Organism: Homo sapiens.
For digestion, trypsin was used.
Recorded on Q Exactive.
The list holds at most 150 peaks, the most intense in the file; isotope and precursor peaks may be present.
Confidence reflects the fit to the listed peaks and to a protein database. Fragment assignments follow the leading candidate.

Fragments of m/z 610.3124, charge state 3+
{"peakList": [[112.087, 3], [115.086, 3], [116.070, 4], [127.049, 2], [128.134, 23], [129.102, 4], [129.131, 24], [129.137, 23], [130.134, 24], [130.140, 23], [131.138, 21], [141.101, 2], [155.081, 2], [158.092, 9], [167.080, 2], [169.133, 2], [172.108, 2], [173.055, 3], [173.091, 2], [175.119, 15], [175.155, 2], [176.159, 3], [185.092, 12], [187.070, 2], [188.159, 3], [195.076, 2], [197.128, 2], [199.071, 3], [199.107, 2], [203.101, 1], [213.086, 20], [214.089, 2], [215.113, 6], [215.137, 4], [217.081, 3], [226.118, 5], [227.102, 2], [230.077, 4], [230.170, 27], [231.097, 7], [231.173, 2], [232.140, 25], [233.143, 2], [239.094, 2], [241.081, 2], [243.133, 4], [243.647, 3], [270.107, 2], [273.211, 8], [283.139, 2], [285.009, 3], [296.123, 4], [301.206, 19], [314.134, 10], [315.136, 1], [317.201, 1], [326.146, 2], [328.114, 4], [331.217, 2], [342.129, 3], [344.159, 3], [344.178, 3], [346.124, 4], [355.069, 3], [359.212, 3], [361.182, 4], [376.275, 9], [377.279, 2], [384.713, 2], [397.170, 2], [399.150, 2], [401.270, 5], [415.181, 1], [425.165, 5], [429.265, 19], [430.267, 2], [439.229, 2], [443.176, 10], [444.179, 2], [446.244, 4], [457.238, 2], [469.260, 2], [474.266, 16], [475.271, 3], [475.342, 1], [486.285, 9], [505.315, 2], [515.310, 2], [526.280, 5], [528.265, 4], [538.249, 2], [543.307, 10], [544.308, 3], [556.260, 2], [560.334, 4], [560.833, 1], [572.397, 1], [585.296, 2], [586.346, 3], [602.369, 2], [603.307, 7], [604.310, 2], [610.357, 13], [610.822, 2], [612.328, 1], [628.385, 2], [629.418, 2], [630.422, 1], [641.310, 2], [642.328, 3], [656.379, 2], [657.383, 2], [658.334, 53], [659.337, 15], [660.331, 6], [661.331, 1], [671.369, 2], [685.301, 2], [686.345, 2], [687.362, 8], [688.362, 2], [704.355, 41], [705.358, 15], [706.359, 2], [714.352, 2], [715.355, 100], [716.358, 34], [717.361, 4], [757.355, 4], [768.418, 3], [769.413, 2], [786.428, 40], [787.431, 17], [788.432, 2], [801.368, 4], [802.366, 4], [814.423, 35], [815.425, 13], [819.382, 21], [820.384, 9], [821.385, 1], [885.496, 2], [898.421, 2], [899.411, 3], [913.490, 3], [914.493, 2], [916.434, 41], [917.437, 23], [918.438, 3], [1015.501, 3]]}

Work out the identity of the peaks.
175.119 [y1 +R], 232.140 [y2 +G], 361.182 [y3 +E], 474.266 [y4 +L], 603.307 [y5 +E], 704.355 [y6 +T], 819.382 [y7 +D], 916.434 [y8 +P], 1015.501 [y9 +V], 301.206 [b1 +(+229.16)-A], 429.265 [b2 +Q], 486.285 [b3 +G], 543.307 [b4 +G], 658.334 [b5 +D], 715.355 [b6 +G], 814.423 [b7 +V], 913.490 [b8 +V], 158.092 [y1-NH3], 215.113 [y2-NH3], 344.159 [y3-NH3], 457.238 [y4-NH3], 585.296 [y5-H2O], 686.345 [y6-H2O], 801.368 [y7-H2O], 898.421 [y8-H2O], 899.411 [y8-NH3], 469.260 [b3-NH3], 526.280 [b4-NH3], 641.310 [b5-NH3], 273.211 [a1], 401.270 [a2], 515.310 [a4], 687.362 [a6], 786.428 [a7], 885.496 [a8], 169.133 [internal VP-CO], 173.055 [internal GD], 185.092 [internal PD-CO], 187.070 [internal EG], 197.128 [internal VP], 199.071 [internal DT-H2O], 203.101 [internal TE-CO], 213.086 [internal PD], 215.137 [internal EL-CO], 217.081 [internal DT], 230.077 [internal GGD], 231.097 [internal TE], 243.133 [internal EL], 296.123 [internal PDT-H2O], 314.134 [internal PDT], 328.114 [internal DTE-H2O], 344.178 [internal TEL], 346.124 [internal DTE], 443.176 [internal PDTE], 556.260 [internal PDTEL], 685.301 [internal PDTELE], 112.087 [imm R-NH3], 230.170 [intact tag], 128.134 [reporter], 129.131 [reporter], 129.137 [reporter], 130.134 [reporter], 130.140 [reporter], 131.138 [reporter], 214.089 [internal PD iso1], 231.173 [intact tag iso1], 233.143 [y2 iso1], 315.136 [internal PDT iso1], 430.267 [b2 iso1], 444.179 [internal PDTE iso1], 475.271 [y4 iso1], 544.308 [b4 iso1], 604.310 [y5 iso1], 659.337 [b5 iso1], 688.362 [a6 iso1], 705.358 [y6 iso1], 706.359 [y6 iso2], 716.358 [b6 iso1], 717.361 [b6 iso2], 787.431 [a7 iso1], 788.432 [a7 iso2], 802.366 [y7-H2O iso1], 815.425 [b7 iso1], 820.384 [y7 iso1], 821.385 [y7 iso2], 914.493 [b8 iso1], 917.437 [y8 iso1], 918.438 [y8 iso2]

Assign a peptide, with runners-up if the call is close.
(+229.16)-AQGGDGVVPDTELEGR
Assignment confidence: 99%

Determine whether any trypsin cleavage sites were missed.
No missed cleavages.

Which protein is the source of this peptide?
Laminin subunit gamma-2 (LAMC2, Q13753), residues 637 to 652.